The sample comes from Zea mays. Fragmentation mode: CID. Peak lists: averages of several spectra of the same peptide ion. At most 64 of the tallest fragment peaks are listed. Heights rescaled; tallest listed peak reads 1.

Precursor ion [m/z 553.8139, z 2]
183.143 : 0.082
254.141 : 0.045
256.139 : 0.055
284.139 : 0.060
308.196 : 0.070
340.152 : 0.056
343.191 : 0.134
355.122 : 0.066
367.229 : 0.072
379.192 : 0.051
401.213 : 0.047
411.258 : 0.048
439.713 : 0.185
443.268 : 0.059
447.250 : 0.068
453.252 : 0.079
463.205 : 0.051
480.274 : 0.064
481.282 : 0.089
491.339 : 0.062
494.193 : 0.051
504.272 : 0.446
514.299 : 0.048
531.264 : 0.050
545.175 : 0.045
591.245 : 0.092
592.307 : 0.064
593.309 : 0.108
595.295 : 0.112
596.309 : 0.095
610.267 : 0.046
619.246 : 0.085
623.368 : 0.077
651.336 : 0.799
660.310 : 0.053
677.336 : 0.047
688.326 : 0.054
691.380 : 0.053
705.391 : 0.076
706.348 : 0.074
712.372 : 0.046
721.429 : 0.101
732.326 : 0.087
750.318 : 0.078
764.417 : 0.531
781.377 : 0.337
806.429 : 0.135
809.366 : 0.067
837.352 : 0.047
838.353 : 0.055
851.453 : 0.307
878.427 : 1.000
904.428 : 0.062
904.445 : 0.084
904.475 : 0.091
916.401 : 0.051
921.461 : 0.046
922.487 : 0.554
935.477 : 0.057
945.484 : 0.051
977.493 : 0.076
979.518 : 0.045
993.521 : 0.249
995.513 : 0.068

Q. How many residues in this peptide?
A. Its length is 12 residues.

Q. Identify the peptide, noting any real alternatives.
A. LAASLFGSAAAK - 99%

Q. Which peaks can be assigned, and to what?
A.
mz,ion
343.19,b4
447.25,y5
504.27,y6
651.34,y7
764.42,y8
851.45,y9
904.48,y10-H2O
922.49,y10
993.52,y11